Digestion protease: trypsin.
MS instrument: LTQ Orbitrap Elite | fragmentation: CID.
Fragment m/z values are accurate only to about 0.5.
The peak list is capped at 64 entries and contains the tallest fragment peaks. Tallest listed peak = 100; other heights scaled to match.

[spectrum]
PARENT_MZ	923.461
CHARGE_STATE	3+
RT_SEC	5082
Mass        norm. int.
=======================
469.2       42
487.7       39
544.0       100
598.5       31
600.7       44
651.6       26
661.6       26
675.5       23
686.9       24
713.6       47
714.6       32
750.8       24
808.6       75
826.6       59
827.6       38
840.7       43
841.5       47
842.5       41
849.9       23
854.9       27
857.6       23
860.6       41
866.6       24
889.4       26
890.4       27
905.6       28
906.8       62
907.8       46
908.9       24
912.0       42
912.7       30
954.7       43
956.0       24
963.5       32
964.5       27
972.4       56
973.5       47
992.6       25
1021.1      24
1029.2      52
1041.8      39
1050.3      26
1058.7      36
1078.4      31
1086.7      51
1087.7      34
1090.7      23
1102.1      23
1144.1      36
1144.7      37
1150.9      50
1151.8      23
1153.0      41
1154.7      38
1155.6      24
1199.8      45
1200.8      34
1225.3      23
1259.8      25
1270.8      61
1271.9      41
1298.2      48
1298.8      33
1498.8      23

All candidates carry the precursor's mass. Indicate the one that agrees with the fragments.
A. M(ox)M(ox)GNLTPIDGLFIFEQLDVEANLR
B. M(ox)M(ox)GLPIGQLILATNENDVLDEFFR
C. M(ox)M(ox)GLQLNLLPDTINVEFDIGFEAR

Select B (M(ox)M(ox)GLPIGQLILATNENDVLDEFFR). b and y ions matched in the spectrum: 2 for A, 15 for B and 3 for C.

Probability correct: 99%
Fragment ions:
y3: 469.2
y4: 598.5
y5: 713.6
y6: 826.6
y9: 1154.7
y12: 1498.8
y20++: 1153.0
b6: 675.5
b8: 860.6
b10: 1086.7
b11: 1199.8
b12: 1270.8
b13++: 686.9
b18++: 972.4
b21++: 1150.9
y6 M+1: 827.6
b10 M+1: 1087.7
y9 M+1: 1155.6
b11 M+1: 1200.8
b12 M+1: 1271.9